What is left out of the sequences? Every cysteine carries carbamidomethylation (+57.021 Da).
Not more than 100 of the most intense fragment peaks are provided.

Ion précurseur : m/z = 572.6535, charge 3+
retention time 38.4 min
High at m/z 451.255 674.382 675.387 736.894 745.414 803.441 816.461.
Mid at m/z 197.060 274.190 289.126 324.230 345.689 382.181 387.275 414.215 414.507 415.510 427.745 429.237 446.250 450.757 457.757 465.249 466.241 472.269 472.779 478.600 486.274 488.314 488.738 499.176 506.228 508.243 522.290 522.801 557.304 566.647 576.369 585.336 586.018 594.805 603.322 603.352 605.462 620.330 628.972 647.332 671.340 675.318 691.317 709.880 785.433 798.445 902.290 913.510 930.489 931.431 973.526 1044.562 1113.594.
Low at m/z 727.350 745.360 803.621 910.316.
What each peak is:
* 274.190 = y2 +VR
* 387.275 = y3 +L
* 488.314 = y4 +T
* 674.382 = y6 +AD
* 745.414 = y7 +A
* 816.461 = y8 +A
* 913.510 = y9 +P
* 709.880 = y14^2
* 603.352 = b6
* 803.441 = b8 +AE
* 450.757 = b9^2 +P
* 486.274 = b10^2 +A
* 1113.594 = b12 +AA
* 557.304 = b12^2
* 585.336 = y5-H2O
* 798.445 = y8-H2O
* 785.433 = b8-H2O
* 566.647 = prec-H2O^3
* 429.237 = DTLV internal
Putative peptide: LLAPHAAEPAAADTLVR
Certainty: near certain, 99%
PTMs: none | Formula: C76H126N22O23 | Calculated monoisotopic mass: 1714.9366 Da | Share of listed intensity explained: 37% | Protein's organism: Chlamydomonas reinhardtii | Neutral mass: 1714.939 Da

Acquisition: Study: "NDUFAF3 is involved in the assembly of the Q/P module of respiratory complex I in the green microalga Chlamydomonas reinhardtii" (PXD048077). The sample was sourced from Chlamydomonas reinhardtii. Sample details: material: purified mitochondria; extract: immunoprecipitation eluate. Proteins were subjected to digestion with trypsin. Spectrometer: Q Exactive.